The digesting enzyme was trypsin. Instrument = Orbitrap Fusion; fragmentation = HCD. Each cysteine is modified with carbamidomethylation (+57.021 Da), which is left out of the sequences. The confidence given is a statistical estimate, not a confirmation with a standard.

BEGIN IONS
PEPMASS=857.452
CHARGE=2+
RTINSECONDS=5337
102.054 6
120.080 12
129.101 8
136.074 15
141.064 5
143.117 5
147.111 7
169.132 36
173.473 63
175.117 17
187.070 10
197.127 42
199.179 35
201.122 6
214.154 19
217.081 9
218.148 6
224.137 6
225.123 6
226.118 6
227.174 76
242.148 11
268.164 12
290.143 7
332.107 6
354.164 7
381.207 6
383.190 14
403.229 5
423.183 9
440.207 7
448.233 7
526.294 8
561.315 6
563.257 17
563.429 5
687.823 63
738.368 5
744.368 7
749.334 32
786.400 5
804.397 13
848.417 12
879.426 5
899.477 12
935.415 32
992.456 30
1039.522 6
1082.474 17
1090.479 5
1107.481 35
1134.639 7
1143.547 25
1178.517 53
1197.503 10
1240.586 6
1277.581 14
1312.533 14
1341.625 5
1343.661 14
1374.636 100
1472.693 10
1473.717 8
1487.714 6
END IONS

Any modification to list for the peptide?
Modifications to report: none.

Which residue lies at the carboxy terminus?
Arginine, written R.

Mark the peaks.
175.117 (y(1)), 448.233 (y(3)), 561.315 (y(4)), 804.397 (y(6)), 992.456 (y(8)), 1107.481 (y(9)), 1178.517 (y(10)), 1277.581 (y(11)), 1374.636 (y(12)), 687.823 (y(12)^2), 1487.714 (y(13)), 744.368 (y(13)^2), 227.174 (b(2)), 199.179 (a(2)), 169.132 (internal-PV-28), 197.127 (internal-PV), 268.164 (internal-PVA), 383.190 (internal-PVAD), 440.207 (internal-PVADG), 102.054 (immonium E)

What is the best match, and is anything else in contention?
LLIPVADGMNEICLR
Confidence: 99%
Another precursor seems to contribute: GESEDDFWWCIDR, charge 2, m/z 857.84; its peaks: 187.070 (b(2)), 290.143 (y(2)), 403.229 (y(3)), 563.257 (y(4)), 749.334 (y(5)), 935.415 (y(6)), 1082.474 (y(7)), 1197.503 (y(8)), 1312.533 (y(9))